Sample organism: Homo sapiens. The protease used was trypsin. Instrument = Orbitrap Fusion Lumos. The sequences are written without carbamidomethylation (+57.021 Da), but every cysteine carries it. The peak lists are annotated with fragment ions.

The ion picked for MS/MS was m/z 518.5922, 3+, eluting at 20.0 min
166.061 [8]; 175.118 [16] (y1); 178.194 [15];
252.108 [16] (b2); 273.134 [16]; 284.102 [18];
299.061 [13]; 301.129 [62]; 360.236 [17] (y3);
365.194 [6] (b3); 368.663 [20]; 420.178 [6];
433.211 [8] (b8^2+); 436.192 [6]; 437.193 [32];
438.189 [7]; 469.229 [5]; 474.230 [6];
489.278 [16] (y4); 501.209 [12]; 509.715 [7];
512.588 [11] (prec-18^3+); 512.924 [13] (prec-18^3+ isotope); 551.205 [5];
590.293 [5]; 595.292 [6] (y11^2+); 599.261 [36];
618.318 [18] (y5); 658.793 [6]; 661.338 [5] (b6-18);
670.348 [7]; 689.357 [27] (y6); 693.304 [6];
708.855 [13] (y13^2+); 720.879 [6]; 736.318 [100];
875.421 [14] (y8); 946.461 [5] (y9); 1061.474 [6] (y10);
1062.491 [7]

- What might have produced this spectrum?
  HNLKDAGEAEEGKR
P(correct): 0.99

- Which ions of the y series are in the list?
  y1, y3, y4, y5, y6, y8, y9, y10, y11 and y13.

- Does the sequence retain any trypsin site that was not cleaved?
  2 left uncut: after K4 and K13.

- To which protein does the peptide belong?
  S-arrestin (SAG, P10523), residues 385 to 398.

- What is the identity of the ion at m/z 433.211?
  The ion b8^2+ accounts for m/z 433.211: the first 8 residues (HNLKDAGE), charge 2+.